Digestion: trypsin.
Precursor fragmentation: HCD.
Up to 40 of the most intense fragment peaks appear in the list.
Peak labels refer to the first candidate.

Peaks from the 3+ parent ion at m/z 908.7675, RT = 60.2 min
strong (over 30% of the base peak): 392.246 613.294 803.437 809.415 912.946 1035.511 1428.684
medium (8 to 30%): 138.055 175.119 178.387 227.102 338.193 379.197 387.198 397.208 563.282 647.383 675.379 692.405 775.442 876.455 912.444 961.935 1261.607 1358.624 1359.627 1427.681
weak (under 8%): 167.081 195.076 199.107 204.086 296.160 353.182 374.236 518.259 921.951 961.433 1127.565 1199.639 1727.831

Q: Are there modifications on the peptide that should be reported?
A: Yes. To report: a TMTpro tag on the N-terminus and phosphorylation on S10.

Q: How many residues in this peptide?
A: It contains 21 residues.

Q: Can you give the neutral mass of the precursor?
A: Neutral mass: 2723.281 Da; formula: (m/z − 1.00728) × 3.

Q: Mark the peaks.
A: 175.119 (y1 +R); 387.198 (y3 +PD); 613.294 (y5 +PE); 809.415 (y7 +PV); 1035.511 (y9 +PE); 518.259 (y9++); 1261.607 (y11 +PE); 961.433 (y17++); 392.246 (b1 +[TMTpro]-S); 675.379 (b3 +PW); 803.437 (b4 +Q); 1199.639 (b8); 1427.681 (y13-H3PO4); 912.444 (y17-H3PO4++); 647.383 (a3); 775.442 (a4); 199.107 (int PT); 227.102 (int PE); 296.160 (int PPT); 397.208 (int PPTT); 961.935 (y17++ isotope); 1428.684 (y13-H3PO4 isotope)

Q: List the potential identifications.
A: [TMTpro]-SPWQPPTTPS[Phospho]PEPEPVPEPDR
P(correct): 0.95
Next best: none